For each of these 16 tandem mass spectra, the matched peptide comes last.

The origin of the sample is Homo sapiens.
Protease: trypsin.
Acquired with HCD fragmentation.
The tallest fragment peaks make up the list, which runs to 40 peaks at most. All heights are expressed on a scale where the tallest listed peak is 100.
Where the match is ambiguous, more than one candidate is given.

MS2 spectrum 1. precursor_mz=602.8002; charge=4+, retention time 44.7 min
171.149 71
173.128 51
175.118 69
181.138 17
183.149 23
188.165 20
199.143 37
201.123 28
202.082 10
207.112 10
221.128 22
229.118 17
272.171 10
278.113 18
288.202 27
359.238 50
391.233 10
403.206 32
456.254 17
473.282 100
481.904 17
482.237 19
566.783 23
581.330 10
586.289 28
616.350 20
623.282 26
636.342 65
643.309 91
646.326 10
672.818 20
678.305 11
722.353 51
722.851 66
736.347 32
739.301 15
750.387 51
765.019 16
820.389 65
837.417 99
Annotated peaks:
| m/z | ion |
|---|---|
| 171.149 | a2 |
| 175.118 | y1 |
| 199.143 | b2 |
| 202.082 | internal SN |
| 278.113 | internal NY |
| 288.202 | y2 |
| 359.238 | y3 |
| 456.254 | y4-NH3 |
| 473.282 | y4 |
| 586.289 | b11(2+) |
| 636.342 | y5 |
| 643.309 | b12(2+) |
| 736.347 | b13(2+) |
| 750.387 | y6 |
| 820.389 | y7-NH3 |
| 837.417 | y7 |
Best match: VVGYKGSVDHENWVSNYNALR with an M+1 precursor
Match confidence: 90%
Close rivals: none
Formula: C107H159N31O33
Calculated mass: 2406.1717 Da
Backbone bonds with an ion: 11 of 20

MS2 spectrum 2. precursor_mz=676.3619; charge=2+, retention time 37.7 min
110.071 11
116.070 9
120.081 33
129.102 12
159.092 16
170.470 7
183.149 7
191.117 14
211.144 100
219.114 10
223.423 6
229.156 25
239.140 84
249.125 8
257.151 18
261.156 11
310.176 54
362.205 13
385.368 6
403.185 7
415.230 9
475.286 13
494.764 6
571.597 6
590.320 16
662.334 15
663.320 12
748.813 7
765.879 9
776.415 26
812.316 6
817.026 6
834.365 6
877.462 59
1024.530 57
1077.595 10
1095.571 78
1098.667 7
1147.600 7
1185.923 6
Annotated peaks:
| m/z | ion |
|---|---|
| 116.070 | a1 |
| 120.081 | F immonium |
| 129.102 | y1-H2O |
| 191.117 | internal AF-CO |
| 219.114 | internal AF |
| 229.156 | a2 |
| 239.140 | b2-H2O |
| 249.125 | internal FT |
| 257.151 | b2 |
| 261.156 | y2 |
| 310.176 | b3-H2O |
| 362.205 | y3 |
| 403.185 | internal TSVD |
| 475.286 | y4 |
| 590.320 | y5 |
| 776.415 | y7 |
| 877.462 | y8 |
| 1024.530 | y9 |
| 1095.571 | y10 |
Best match: (ac)-TLAFTSVDLTNK
Match confidence: 99%
Close rivals: none
Formula: C60H98N14O21
Calculated mass: 1350.7031 Da
Backbone bonds with an ion: 8 of 11

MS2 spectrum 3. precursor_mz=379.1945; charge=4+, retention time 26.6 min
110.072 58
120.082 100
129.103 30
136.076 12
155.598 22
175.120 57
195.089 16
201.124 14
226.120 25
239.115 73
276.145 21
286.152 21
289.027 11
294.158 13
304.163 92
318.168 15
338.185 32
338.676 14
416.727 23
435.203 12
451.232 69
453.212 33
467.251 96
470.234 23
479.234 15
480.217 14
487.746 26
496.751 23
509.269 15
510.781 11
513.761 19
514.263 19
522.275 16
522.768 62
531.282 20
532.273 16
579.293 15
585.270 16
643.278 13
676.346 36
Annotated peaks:
| m/z | ion |
|---|---|
| 110.072 | H immonium |
| 120.082 | F immonium |
| 175.120 | y1 |
| 201.124 | internal TV |
| 226.120 | y3(2+) |
| 239.115 | b2 |
| 286.152 | y2-H2O |
| 304.163 | y2 |
| 338.185 | b3 |
| 338.676 | y6(2+) |
| 416.727 | y7(2+) |
| 435.203 | b4-H2O |
| 451.232 | y3 |
| 453.212 | b4 |
| 467.251 | y8(2+) |
| 487.746 | b9-H2O(2+) |
| 496.751 | b9(2+) |
| 522.275 | y4 |
| 522.768 | y9-NH3(2+) |
| 531.282 | y9(2+) |
| 532.273 | b10(2+) |
| 579.293 | y5 |
| 676.346 | y6 |
Best match: HTVDQTRPGAFER
Match confidence: 99%
Close rivals: none
Formula: C64H100N22O21
Calculated mass: 1512.7433 Da
Backbone bonds with an ion: 11 of 12

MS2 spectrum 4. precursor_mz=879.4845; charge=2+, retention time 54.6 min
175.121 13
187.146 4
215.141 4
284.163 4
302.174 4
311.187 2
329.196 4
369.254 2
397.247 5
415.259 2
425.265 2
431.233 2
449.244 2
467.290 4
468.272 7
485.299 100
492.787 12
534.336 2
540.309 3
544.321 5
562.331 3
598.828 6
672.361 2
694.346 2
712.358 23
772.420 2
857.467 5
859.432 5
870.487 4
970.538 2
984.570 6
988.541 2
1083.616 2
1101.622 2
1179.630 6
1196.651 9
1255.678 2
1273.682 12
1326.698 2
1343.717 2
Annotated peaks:
| m/z | ion |
|---|---|
| 175.121 | y1 |
| 187.146 | a2 |
| 215.141 | b2 |
| 284.163 | b3-H2O |
| 302.174 | b3 |
| 311.187 | internal PGR |
| 397.247 | b4-H2O |
| 415.259 | b4 |
| 467.290 | y4-H2O |
| 468.272 | y4-NH3 |
| 485.299 | y4 |
| 492.787 | y9(2+) |
| 534.336 | a5 |
| 540.309 | internal PDTLL |
| 544.321 | b5-H2O |
| 562.331 | b5 |
| 598.828 | y11(2+) |
| 672.361 | y12(2+) |
| 772.420 | y14(2+) |
| 870.487 | prec-H2O(2+) |
| 970.538 | b9-H2O |
| 984.570 | y9 |
| 988.541 | b9 |
| 1083.616 | b10-H2O |
| 1101.622 | b10 |
| 1179.630 | y11-NH3 |
| 1196.651 | y11 |
| 1255.678 | b12-H2O |
| 1273.682 | b12 |
| 1326.698 | y12-NH3 |
| 1343.717 | y12 |
Best match: TLSLFPDTLLGDPGRR
Match confidence: 99%
Close rivals: none
Formula: C78H128N22O24
Calculated mass: 1756.9472 Da
Backbone bonds with an ion: 9 of 15

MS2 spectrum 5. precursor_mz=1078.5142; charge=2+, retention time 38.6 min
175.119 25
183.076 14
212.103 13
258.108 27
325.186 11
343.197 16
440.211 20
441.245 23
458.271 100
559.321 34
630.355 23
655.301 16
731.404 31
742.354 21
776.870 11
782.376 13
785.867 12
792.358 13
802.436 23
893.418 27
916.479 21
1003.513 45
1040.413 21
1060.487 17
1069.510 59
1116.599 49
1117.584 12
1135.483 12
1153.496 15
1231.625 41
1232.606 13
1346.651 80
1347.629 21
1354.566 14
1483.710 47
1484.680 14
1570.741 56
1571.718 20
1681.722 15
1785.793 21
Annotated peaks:
| m/z | ion |
|---|---|
| 175.119 | y1 |
| 183.076 | b2-H2O |
| 258.108 | b3 |
| 440.211 | b5-H2O |
| 441.245 | y4-NH3 |
| 458.271 | y4 |
| 559.321 | y5 |
| 630.355 | y6 |
| 655.301 | b7-H2O |
| 731.404 | y7 |
| 742.354 | y14(2+) |
| 776.870 | y15-H2O(2+) |
| 785.867 | y15(2+) |
| 792.358 | b8-H2O |
| 802.436 | y8 |
| 893.418 | y17(2+) |
| 916.479 | y9 |
| 1003.513 | y10 |
| 1040.413 | b10 |
| 1069.510 | prec-H2O(2+) |
| 1116.599 | y11 |
| 1153.496 | b11 |
| 1231.625 | y12 |
| 1346.651 | y13 |
| 1354.566 | b13 |
| 1483.710 | y14 |
| 1570.741 | y15 |
| 1681.722 | b17-NH3 |
Best match: EAGLSQSHDDLSNATATPSVR
Match confidence: 99%
Close rivals: none
Formula: C87H142N28O36
Calculated mass: 2155.0142 Da
Backbone bonds with an ion: 15 of 20

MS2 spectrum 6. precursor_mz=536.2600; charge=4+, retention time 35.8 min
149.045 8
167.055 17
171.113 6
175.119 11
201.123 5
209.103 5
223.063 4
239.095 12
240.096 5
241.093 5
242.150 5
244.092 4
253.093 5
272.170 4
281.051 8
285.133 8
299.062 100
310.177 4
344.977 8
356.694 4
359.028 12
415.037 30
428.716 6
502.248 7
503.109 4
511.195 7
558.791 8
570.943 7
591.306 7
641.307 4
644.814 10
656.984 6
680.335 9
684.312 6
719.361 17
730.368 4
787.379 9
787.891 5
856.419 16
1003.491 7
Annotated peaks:
| m/z | ion |
|---|---|
| 175.119 | y1 |
| 244.092 | internal AGD |
| 428.716 | y6(2+) |
| 502.248 | y7(2+) |
| 558.791 | y8(2+) |
| 570.943 | y14(3+) |
| 591.306 | y4 |
| 644.814 | y10(2+) |
| 680.335 | y11(2+) |
| 684.312 | b5 |
| 719.361 | y5 |
| 787.379 | y13(2+) |
| 856.419 | y6 |
| 1003.491 | y7 |
Best match: (carb)-LQFHDVAGDIFHQQC(cam)KR
Match confidence: 90%
Close rivals: none
Formula: C93H140N30O27S
Calculated mass: 2141.0225 Da
Backbone bonds with an ion: 11 of 16

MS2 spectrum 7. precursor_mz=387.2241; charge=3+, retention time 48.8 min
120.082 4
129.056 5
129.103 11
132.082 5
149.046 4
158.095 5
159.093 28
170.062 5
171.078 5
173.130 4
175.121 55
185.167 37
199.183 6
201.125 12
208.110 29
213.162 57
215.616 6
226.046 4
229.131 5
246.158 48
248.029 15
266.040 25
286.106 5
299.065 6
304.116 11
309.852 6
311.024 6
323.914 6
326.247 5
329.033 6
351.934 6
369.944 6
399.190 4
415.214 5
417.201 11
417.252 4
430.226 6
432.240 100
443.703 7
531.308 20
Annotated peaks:
| m/z | ion |
|---|---|
| 158.095 | y1-NH3 |
| 159.093 | W immonium |
| 173.130 | internal IS-CO |
| 175.121 | y1 |
| 185.167 | a2 |
| 201.125 | internal IS |
| 208.110 | y3-NH3(2+) |
| 213.162 | b2 |
| 229.131 | y2-NH3 |
| 246.158 | y2 |
| 286.106 | internal STD-H2O |
| 304.116 | internal STD |
| 326.247 | b3 |
| 415.214 | y3-NH3 |
| 417.201 | internal ISTD |
| 432.240 | y3 |
| 531.308 | y4 |
Best match: VLISTDVWAR
Match confidence: 99%
Close rivals: none
Formula: C53H86N14O15
Calculated mass: 1158.6397 Da
Backbone bonds with an ion: 6 of 9

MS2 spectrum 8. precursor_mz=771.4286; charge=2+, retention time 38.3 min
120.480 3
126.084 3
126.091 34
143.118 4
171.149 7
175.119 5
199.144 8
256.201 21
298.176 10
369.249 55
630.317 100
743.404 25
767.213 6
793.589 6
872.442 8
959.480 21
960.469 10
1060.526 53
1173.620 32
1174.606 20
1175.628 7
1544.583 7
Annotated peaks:
| m/z | ion |
|---|---|
| 175.119 | y1 |
| 369.249 | b3 |
| 630.317 | y5 |
| 743.404 | y6 |
| 872.442 | y7 |
| 959.480 | y8 |
| 1060.526 | y9 |
| 1173.620 | y10 |
Best match: (ac)-VVKITSEIPQTER
Match confidence: 95%
Close rivals: none
Formula: C67H116N18O23
Calculated mass: 1540.8461 Da
Backbone bonds with an ion: 7 of 12

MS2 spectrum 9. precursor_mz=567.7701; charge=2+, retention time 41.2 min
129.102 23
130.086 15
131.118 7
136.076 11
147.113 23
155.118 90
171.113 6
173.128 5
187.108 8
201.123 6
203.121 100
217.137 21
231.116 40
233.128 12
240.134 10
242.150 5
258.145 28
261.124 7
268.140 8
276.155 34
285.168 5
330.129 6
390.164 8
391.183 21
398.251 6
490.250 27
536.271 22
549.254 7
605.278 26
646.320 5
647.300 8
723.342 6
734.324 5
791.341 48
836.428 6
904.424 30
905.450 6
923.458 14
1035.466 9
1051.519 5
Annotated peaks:
| m/z | ion |
|---|---|
| 129.102 | y1-H2O |
| 130.086 | y1-NH3 |
| 147.113 | y1 |
| 171.113 | internal IG |
| 203.121 | a2 |
| 231.116 | b2 |
| 258.145 | y2-H2O |
| 276.155 | y2 |
| 330.129 | internal N(deam)VD |
| 391.183 | y3 |
| 490.250 | y4 |
| 605.278 | y5 |
| 734.324 | y6 |
| 791.341 | y7 |
| 904.424 | y8 |
| 1035.466 | y9 |
Best match: VMIGEN(deam)VDEK
Match confidence: 99%
Close rivals: none
Formula: C47H79N11O19S
Calculated mass: 1133.5274 Da
Backbone bonds with an ion: 9 of 9

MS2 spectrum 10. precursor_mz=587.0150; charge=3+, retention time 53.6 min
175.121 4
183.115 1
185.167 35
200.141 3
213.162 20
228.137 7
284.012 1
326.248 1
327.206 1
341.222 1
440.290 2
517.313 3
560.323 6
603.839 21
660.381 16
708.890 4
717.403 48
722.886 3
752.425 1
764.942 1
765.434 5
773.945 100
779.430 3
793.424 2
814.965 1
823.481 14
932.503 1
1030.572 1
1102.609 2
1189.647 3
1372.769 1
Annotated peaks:
| m/z | ion |
|---|---|
| 175.121 | y1 |
| 185.167 | a2 |
| 200.141 | internal IN-CO |
| 213.162 | b2 |
| 228.137 | internal IN |
| 326.248 | b3 |
| 327.206 | internal VIN |
| 341.222 | internal INI |
| 440.290 | b4 |
| 517.313 | y4 |
| 560.323 | y9(2+) |
| 603.839 | y10(2+) |
| 660.381 | y11(2+) |
| 708.890 | y12-NH3(2+) |
| 717.403 | y12(2+) |
| 764.942 | y13-H2O(2+) |
| 765.434 | y13-NH3(2+) |
| 773.945 | y13(2+) |
| 793.424 | y6 |
| 814.965 | y14-NH3(2+) |
| 823.481 | y14(2+) |
| 932.503 | y7-NH3 |
| 1102.609 | y9-NH3 |
| 1189.647 | y10-NH3 |
Best match: LVINISGLRFETQLR
Match confidence: 99%
Close rivals: none
Formula: C79H135N23O22
Calculated mass: 1758.0152 Da
Backbone bonds with an ion: 9 of 14

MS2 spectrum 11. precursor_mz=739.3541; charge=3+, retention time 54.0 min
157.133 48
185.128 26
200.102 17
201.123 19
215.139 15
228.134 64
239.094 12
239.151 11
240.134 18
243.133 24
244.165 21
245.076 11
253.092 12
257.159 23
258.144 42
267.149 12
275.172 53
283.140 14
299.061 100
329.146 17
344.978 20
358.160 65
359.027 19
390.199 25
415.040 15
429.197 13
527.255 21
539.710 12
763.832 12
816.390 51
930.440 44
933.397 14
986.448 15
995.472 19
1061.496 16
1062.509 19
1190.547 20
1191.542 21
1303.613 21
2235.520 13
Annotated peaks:
| m/z | ion |
|---|---|
| 228.134 | b2 |
| 257.159 | y2-H2O |
| 258.144 | y2-NH3 |
| 275.172 | y2 |
| 329.146 | internal AQE |
| 358.160 | internal LED |
| 390.199 | y3 |
| 429.197 | internal EDLA |
| 527.255 | y4 |
| 816.390 | y13(2+) |
| 930.440 | y15(2+) |
| 933.397 | y7 |
| 986.448 | y16-NH3(2+) |
| 1061.496 | y8 |
| 1062.509 | y8 13C |
| 1190.547 | y9 |
| 1191.542 | y9 13C |
| 1303.613 | y10 |
Best match: (carb)-ALEDLAQELEKENYHDQK
Match confidence: 99%
Close rivals: none
Formula: C94H146N26O36
Calculated mass: 2215.0393 Da
Backbone bonds with an ion: 10 of 17

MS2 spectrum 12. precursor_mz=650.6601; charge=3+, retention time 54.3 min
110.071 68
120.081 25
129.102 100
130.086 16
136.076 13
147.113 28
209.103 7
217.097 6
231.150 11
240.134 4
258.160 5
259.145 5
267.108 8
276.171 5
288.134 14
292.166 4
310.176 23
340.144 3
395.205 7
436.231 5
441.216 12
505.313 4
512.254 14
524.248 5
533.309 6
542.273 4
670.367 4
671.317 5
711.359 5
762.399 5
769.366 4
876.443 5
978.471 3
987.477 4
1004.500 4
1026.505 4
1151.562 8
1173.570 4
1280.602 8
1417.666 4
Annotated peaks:
| m/z | ion |
|---|---|
| 110.071 | H immonium |
| 120.081 | F immonium |
| 129.102 | y1-H2O |
| 130.086 | y1-NH3 |
| 136.076 | Y immonium |
| 147.113 | y1 |
| 209.103 | internal HA |
| 258.160 | b2-H2O |
| 259.145 | b2-NH3 |
| 267.108 | internal HE |
| 276.171 | b2 |
| 292.166 | y2-H2O |
| 310.176 | y2 |
| 340.144 | internal HAM |
| 395.205 | internal SAVH |
| 436.231 | internal NLHA |
| 441.216 | y3 |
| 505.313 | a5 |
| 512.254 | y4 |
| 533.309 | b5 |
| 670.367 | b6 |
| 762.399 | y6 |
| 876.443 | y7 |
| 987.477 | y8-NH3 |
| 1004.500 | y8 |
| 1151.562 | y9 |
| 1280.602 | y10 |
| 1417.666 | y11 |
Best match: KFSAVHEFQNLHAMYK
Match confidence: 99%
Close rivals: none
Formula: C90H132N24O23S
Calculated mass: 1948.9618 Da
Backbone bonds with an ion: 11 of 15

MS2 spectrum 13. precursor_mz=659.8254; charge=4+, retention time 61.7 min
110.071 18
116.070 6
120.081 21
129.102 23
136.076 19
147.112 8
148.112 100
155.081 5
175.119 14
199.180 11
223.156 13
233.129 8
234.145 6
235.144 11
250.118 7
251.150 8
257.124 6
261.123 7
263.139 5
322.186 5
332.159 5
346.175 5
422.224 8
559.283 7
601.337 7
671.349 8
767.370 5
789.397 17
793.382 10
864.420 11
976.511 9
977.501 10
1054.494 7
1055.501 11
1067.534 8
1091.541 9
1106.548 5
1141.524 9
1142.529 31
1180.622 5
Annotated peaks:
| m/z | ion |
|---|---|
| 110.071 | H immonium |
| 120.081 | F immonium |
| 129.102 | y1-H2O |
| 136.076 | Y immonium |
| 147.112 | y1 |
| 234.145 | y2 |
| 257.124 | internal AGQ |
| 332.159 | internal PYA |
| 422.224 | y4 |
| 559.283 | y5 |
| 601.337 | b5 |
| 789.397 | b7 |
| 793.382 | y7 |
| 864.420 | y8 |
| 977.501 | y9 |
| 1106.548 | y10 |
Best match: KVLMEMGPPYAGQQELASFHSTSK
Match confidence: 90%
Close rivals: none
Formula: C116H182N30O36S2
Calculated mass: 2635.2774 Da
Backbone bonds with an ion: 10 of 23

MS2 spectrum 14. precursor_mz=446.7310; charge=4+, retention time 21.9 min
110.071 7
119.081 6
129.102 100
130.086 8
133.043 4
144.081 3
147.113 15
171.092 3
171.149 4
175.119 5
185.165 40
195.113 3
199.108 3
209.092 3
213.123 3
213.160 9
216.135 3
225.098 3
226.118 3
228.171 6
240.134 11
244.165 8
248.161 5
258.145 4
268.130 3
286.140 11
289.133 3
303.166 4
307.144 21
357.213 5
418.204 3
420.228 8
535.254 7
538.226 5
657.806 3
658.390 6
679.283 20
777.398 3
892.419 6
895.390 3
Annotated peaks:
| m/z | ion |
|---|---|
| 110.071 | H immonium |
| 129.102 | y1-H2O |
| 130.086 | y1-NH3 |
| 133.043 | C(cam) immonium |
| 147.113 | y1 |
| 185.165 | a2 |
| 213.160 | b2 |
| 268.130 | y4(2+) |
| 286.140 | internal PTS |
| 289.133 | y2-H2O |
| 307.144 | y2 |
| 357.213 | internal VKE |
| 420.228 | y3 |
| 535.254 | y4 |
| 538.226 | internal PTSHD |
| 657.806 | y11(2+) |
| 777.398 | y6 |
| 892.419 | y7 |
Best match: IVKEPTSHDNKDIC(cam)K
Match confidence: 99%
Close rivals: none
Formula: C75H126N22O26S
Calculated mass: 1782.8934 Da
Backbone bonds with an ion: 8 of 14

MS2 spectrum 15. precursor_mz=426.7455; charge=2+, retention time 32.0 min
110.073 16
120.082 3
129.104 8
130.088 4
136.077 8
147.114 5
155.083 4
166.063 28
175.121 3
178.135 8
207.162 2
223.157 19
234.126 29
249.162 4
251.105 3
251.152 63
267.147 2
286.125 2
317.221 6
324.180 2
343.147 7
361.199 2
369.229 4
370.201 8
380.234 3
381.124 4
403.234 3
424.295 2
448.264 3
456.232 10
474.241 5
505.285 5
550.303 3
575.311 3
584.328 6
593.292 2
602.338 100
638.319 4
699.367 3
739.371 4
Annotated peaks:
| m/z | ion |
|---|---|
| 110.073 | H immonium |
| 129.104 | y1-H2O |
| 130.088 | y1-NH3 |
| 147.114 | y1 |
| 155.083 | internal PG |
| 223.157 | a2 |
| 251.152 | b2 |
| 286.125 | internal PGM |
| 317.221 | y3 |
| 343.147 | internal PGMG |
| 370.201 | y7(2+) |
| 448.264 | y4 |
| 456.232 | internal PGMGL |
| 505.285 | y5 |
| 593.292 | b6 |
| 602.338 | y6 |
Best match: LHPGMGLK
Match confidence: 99%
Close rivals: none
Formula: C38H65N11O9S
Calculated mass: 851.4687 Da
Backbone bonds with an ion: 7 of 7

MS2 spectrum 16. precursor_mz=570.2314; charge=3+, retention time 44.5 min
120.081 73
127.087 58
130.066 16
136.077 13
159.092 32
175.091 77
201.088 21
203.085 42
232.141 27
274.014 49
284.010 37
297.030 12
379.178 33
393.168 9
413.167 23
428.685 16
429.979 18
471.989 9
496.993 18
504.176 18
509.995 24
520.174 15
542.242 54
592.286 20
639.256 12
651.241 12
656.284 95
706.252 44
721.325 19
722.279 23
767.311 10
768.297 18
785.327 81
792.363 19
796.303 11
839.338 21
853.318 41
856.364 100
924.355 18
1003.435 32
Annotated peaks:
| m/z | ion |
|---|---|
| 120.081 | F immonium |
| 136.077 | Y immonium |
| 159.092 | W immonium |
| 175.091 | a2 |
| 201.088 | internal AE |
| 203.085 | b2 |
| 232.141 | y2 |
| 379.178 | y3 |
| 393.168 | y6(2+) |
| 428.685 | y7(2+) |
| 504.176 | internal DSDW |
| 520.174 | b5 |
| 542.242 | y4 |
| 592.286 | y5-CH4SO |
| 639.256 | y5-NH3 |
| 656.284 | y5 |
| 706.252 | b6 |
| 721.325 | y6-CH4SO |
| 767.311 | y6-H2O |
| 768.297 | y6-NH3 |
| 785.327 | y6 |
| 792.363 | y7-CH4SO |
| 839.338 | y7-NH3 |
| 853.318 | b7 |
| 856.364 | y7 |
| 924.355 | b8 |
| 1003.435 | y8 |
Best match: AMDSDWFAENYM(ox)GR
Match confidence: 99%
Close rivals: none
Formula: C73H101N19O25S2
Calculated mass: 1707.6657 Da
Backbone bonds with an ion: 9 of 13